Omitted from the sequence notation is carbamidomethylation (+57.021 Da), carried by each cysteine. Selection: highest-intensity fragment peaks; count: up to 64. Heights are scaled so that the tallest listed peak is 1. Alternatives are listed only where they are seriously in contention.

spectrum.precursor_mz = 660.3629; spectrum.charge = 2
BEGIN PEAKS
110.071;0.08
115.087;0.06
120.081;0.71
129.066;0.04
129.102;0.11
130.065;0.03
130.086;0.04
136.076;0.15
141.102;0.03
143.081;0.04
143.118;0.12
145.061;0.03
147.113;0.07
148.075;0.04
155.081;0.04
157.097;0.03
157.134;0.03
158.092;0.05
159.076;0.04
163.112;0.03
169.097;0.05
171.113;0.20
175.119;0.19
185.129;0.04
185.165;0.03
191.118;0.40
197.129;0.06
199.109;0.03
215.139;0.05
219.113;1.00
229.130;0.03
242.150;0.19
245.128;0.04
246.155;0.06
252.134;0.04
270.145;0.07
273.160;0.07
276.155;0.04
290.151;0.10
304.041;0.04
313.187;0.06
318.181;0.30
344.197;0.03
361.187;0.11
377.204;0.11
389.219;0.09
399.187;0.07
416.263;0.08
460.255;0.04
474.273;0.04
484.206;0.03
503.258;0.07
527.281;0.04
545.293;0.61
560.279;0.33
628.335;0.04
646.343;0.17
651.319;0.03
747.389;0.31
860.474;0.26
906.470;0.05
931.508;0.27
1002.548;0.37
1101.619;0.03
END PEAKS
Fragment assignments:
* 147.113 = y1
* 276.155 = y2
* 377.204 = y3
* 545.293 = y5
* 646.343 = y6
* 747.389 = y7
* 860.474 = y8
* 931.508 = y9
* 1002.548 = y10
* 1101.619 = y11
* 219.113 = b2
* 318.181 = b3
* 389.219 = b4
* 460.255 = b5
* 129.102 = y1-H2O
* 130.086 = y1-NH3
* 527.281 = y5-H2O
* 628.335 = y6-H2O
* 191.118 = a2
* 115.087 = int(AA-CO)
* 141.102 = int(PA-CO)
* 143.081 = int(AA)
* 143.118 = int(AV-CO)
* 157.134 = int(AL-CO)
* 169.097 = int(PA)
* 171.113 = int(AV)
* 185.129 = int(AL)
* 197.129 = int(LT-H2O)
* 199.109 = int(TP)
* 215.139 = int(LT)
* 242.150 = int(AVA)
* 252.134 = int(TPA-H2O)
* 270.145 = int(TPA)
* 313.187 = int(AVAA)
* 399.187 = int(PATE)
* 120.081 = imm. F
Candidate: FAVAALTTPATEK
Confidence in the match: confident, 99%
Molecular formula: C60H98N14O19; Error: -1.5 ppm; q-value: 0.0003; Neutral mass: 1318.711 Da; Order not fixed by the main ion series: F1-A2, P9-A10

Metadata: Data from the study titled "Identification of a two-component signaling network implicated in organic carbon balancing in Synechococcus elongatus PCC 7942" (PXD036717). The origin of the sample is Synechococcus elongatus PCC 7942 = FACHB-805. Experimental condition: strain: PCC 7942; material: cells; genotype: sucrose export strain (CscB-SPS); extract: streptavidin-enriched biotinylated proteins; comparison: RpaA-APEX2 bait versus parent strain without fusion. The protein sample was treated with trypsin for digestion. Acquired on Q Exactive. Fragment peaks have been charge-reduced to 1+ wherever their charge could be determined.